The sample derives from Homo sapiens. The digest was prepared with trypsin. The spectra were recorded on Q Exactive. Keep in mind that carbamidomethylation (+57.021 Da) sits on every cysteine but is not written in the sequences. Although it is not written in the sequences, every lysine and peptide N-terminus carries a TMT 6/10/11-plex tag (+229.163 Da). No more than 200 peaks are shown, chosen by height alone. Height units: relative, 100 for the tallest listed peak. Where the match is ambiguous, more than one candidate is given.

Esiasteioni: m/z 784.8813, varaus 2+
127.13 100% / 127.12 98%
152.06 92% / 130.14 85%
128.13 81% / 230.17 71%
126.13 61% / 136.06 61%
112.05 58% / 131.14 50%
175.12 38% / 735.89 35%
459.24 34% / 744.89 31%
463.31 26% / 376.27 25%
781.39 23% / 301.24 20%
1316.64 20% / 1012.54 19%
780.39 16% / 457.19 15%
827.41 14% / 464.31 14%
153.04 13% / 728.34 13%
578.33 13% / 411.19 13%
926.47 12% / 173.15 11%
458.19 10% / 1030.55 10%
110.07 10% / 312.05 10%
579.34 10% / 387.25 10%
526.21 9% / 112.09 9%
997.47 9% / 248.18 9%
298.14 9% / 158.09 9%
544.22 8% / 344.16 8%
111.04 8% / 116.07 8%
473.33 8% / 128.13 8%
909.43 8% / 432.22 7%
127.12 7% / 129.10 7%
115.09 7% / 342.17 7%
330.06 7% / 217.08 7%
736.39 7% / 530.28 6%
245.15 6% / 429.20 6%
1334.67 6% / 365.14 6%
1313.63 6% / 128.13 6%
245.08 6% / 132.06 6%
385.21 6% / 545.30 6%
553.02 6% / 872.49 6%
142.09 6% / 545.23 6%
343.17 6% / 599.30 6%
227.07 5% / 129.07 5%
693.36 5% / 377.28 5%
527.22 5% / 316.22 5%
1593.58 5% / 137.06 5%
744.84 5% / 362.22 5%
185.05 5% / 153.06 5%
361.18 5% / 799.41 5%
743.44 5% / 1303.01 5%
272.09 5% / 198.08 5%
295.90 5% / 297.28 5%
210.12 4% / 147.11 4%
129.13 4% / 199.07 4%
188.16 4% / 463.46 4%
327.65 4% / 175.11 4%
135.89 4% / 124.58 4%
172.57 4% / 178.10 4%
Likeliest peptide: NDAS[Phospho]EVVLAGER
Estimated confidence: 0.99
Monoisotopic mass: 1567.7446 Da | Share of listed intensity explained: 50% | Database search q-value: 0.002 | Source protein: E3 ubiquitin-protein ligase UHRF1 (UHRF1, Q96T88) | Location: 365-376 | Species: Homo sapiens | Observed mass: 1567.748 Da
Ion assignments: 112.09 (immonium R-NH3), 126.13 (reporter ion), 127.12 (reporter ion), 127.12 (reporter ion), 127.13 (reporter ion), 128.13 (reporter ion), 128.13 (reporter ion), 128.13 (reporter ion), 129.13 (reporter ion), 130.14 (reporter ion), 131.14 (reporter ion), 158.09 (y(1)-NH3), 175.12 (y(1)), 230.17 (intact tag), 316.22 (a(1)), 343.17 (y(3)-H2O), 344.16 (y(3)-NH3), 361.18 (y(3)), 432.22 (y(4)), 459.24 (b(2)), 530.28 (b(3)), 545.30 (y(5)), 599.30 (b(4)-H3PO4), 728.34 (b(5)-H3PO4), 735.89 (parent-H3PO4 2+), 736.39 (parent-H3PO4 2+ iso1), 743.44 (y(7)), 827.41 (b(6)-H3PO4), 872.49 (y(8)), 926.47 (b(7)-H3PO4), 1012.54 (y(10)-H3PO4)